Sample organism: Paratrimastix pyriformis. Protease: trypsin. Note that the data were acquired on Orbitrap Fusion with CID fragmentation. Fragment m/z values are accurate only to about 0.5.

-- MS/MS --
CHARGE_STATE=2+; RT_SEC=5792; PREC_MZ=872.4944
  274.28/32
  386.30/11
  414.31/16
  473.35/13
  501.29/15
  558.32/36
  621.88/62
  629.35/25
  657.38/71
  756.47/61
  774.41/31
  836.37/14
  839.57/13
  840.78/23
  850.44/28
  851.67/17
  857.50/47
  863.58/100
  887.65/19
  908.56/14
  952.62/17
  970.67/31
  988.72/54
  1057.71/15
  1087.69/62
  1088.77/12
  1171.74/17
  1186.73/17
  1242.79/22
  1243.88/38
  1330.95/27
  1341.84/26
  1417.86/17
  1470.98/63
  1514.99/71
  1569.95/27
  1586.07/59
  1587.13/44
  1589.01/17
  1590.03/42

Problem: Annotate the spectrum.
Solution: 274.28 -> y2 +VR; 774.41 -> y7; 887.65 -> y8 +L; 988.72 -> y9 +T; 1087.69 -> y10 +V; 1186.73 -> y11 +V; 1243.88 -> y12 +G; 1330.95 -> y13 +S; 1417.86 -> y14 +S; 414.31 -> b2 +(tmt)-PS; 501.29 -> b3 +S; 558.32 -> b4 +G; 657.38 -> b5 +V; 756.47 -> b6 +V; 857.50 -> b7 +T; 970.67 -> b8 +L; 1057.71 -> b9 +S; 1171.74 -> b10 +N; 1242.79 -> b11 +A; 1341.84 -> b12 +V; 1470.98 -> b13 +E; 1569.95 -> b14 +V; 839.57 -> b7-H2O; 952.62 -> b8-H2O; 473.35 -> a3; 629.35 -> a5; 386.30 -> a2 or y3-NH3; 863.58 -> parent-H2O 2+; 1088.77 -> y10 13C

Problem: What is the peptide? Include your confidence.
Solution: (tmt)-PSSGVVTLSNAVEVR
Reliability: almost certain, 99%

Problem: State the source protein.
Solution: Tenascin (PAPYR_951, A0ABQ8UT77), residues 768 to 782.

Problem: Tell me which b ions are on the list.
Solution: b2, b3, b4, b5, b6, b7, b8, b9, b10, b11, b12, b13 and b14.

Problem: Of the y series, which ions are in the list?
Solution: y2, y7, y8, y9, y10, y11, y12, y13 and y14.

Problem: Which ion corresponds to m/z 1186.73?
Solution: mz=1186.73; ion=y11; description=the last 11 residues (VVTLSNAVEVR), charge 1+